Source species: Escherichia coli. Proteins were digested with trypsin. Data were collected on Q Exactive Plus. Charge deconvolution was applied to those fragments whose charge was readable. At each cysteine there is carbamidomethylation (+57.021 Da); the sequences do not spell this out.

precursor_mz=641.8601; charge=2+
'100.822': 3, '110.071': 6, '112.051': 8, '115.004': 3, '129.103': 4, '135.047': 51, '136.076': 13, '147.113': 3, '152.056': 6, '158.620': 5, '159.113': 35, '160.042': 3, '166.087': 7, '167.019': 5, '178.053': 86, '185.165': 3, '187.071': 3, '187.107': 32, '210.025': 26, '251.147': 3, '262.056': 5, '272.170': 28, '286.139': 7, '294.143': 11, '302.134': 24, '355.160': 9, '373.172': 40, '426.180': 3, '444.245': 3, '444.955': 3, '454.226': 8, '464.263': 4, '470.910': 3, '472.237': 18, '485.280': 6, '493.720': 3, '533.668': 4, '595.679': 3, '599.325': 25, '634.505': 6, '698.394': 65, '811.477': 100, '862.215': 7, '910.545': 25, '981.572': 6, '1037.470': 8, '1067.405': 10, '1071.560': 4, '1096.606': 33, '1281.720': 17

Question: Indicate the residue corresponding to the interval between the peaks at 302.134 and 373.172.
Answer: Observed difference: 71.038. Matching residue: alanine (A). Residue mass: 71.037.

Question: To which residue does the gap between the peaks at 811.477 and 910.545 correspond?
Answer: The spacing of 99.068 matches valine (V), whose residue mass is 99.068.

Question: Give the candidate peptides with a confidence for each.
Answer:
  SVDAVIVNGGVPR | 99%

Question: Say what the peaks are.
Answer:
159.113  a2
187.071  int DA
187.107  b2
272.170  y2
286.139  int VDA
302.134  b3
355.160  b4-H2O
373.172  b4
444.245  a5
454.226  b5-H2O
472.237  b5
485.280  y5
599.325  y6
698.394  y7
811.477  y8
910.545  y9
1096.606  y11

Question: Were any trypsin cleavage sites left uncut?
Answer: Missed cleavages: none.

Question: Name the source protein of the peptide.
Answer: Tetraacyldisaccharide 4'-kinase (lpxK, Q8XDH0), residues 190 to 202.

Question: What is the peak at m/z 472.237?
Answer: The annotation at m/z 472.237 is b5, which stands for the first 5 residues (SVDAV), charge 1+.

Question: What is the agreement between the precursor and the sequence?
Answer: Taking 641.8593 as the calculated m/z, the error equals +1.2 ppm.